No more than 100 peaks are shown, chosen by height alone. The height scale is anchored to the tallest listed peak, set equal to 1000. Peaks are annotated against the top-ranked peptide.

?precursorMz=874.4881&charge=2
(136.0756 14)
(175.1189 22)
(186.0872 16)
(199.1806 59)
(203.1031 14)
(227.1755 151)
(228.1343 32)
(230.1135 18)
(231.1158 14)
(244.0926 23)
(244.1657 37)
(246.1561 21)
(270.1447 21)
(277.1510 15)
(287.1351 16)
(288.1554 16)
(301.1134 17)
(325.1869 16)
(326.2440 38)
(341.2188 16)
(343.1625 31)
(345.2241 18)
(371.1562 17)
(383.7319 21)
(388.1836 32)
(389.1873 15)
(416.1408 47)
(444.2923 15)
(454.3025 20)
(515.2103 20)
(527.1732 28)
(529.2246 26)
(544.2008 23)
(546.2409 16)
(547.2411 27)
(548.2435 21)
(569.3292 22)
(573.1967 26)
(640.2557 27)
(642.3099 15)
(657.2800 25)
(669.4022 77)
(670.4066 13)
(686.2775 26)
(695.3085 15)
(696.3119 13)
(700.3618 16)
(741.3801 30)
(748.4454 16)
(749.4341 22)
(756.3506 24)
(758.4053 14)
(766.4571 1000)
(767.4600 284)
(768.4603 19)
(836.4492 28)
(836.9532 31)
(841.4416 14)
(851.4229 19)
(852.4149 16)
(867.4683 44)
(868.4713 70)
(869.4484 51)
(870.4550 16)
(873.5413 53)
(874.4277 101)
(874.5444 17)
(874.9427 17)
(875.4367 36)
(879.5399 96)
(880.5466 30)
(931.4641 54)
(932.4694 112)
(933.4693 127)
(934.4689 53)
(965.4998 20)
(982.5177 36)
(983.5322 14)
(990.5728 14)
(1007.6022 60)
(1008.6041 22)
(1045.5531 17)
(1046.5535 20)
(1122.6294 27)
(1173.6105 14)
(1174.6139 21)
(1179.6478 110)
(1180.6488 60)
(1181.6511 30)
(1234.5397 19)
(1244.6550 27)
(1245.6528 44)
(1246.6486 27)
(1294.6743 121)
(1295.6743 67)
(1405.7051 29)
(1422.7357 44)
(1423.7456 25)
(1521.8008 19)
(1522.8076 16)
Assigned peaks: 175.1189 y1+ +R; 246.1561 y2+ +A; 345.2241 y3+ +V; 444.2923 y4+ +V; 669.4022 y7+ +PGA; 766.4571 y8+ +P; 383.7319 y8++; 879.5399 y9+ +I; 1007.6022 y10+ +Q; 1122.6294 y11+ +D; 1179.6478 y12+ +G; 1294.6743 y13+ +D; 1422.7357 y14+ +Q; 1521.8008 y15+ +V; 227.1755 b2+ +LL; 326.2440 b3+ +V; 454.3025 b4+ +Q; 569.3292 b5+ +D; 741.3801 b7+ +GD; 982.5177 b9+ +QI; 749.4341 y8-NH3+; 990.5728 y10-NH3+; 1405.7051 y14-NH3+; 851.4229 b8-H2O+; 852.4149 b8-NH3+; 965.4998 b9-NH3+; 199.1806 a2+; 228.1343 VQ internal; 244.0926 QD internal; 301.1134 QDG internal; 325.1869 PGAV internal; 341.2188 LVQ internal; 343.1625 VQD internal; 416.1408 QDGD internal; 670.4066 y7+ isotope; 767.4600 y8+ isotope; 768.4603 y8+ 2nd isotope; 880.5466 y9+ isotope; 1008.6041 y10+ isotope; 1180.6488 y12+ isotope; 1181.6511 y12+ 2nd isotope; 1295.6743 y13+ isotope; 1423.7456 y14+ isotope; 1522.8076 y15+ isotope
Sequence: LLVQDGDQIPPGAVVAR (prob. 0.99)
Chemical formula: C77H130N22O24; Precursor error: -0.7 ppm; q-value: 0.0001; Protein: DNA-directed RNA polymerase subunit beta' (rpoC2, P73334); Observed mass: 1746.962 Da; Stretches of unproven order: P11-A13

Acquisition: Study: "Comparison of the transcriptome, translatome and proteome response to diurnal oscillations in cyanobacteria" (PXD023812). The sample analysed here came from Synechocystis sp. PCC 6803 substr. GT-I. The digest was prepared with trypsin. Spectra were acquired by HCD fragmentation; the instrument was Q Exactive HF.